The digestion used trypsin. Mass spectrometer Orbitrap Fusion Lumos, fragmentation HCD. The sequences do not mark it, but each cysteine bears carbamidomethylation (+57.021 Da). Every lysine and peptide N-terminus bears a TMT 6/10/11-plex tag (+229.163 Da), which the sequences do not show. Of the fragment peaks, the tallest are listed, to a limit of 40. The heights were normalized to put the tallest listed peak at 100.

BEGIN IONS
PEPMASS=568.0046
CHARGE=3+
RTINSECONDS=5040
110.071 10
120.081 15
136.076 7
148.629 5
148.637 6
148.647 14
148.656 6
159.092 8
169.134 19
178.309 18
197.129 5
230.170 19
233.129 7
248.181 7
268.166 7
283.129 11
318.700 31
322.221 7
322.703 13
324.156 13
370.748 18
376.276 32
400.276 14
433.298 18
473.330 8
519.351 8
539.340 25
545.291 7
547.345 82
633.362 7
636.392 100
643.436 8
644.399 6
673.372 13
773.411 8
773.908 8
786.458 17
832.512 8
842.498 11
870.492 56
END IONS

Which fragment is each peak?
y1+ +K: 376.276
y2+ +Y: 539.340
y3+ +P: 636.392
y3++: 318.700
y5+ +PV: 832.512
b2+ +GL: 400.276
b3+ +F: 547.345
b4+ +P: 644.399
b6+ +PE: 870.492
a3+: 519.351
a6+: 842.498
int(PV-CO): 169.134
int(PV): 197.129
int(PPE): 324.156
immonium F: 120.081
immonium Y: 136.076
cleaved tag: 230.170

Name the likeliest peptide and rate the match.
GLFPPEPVPYK (0.99)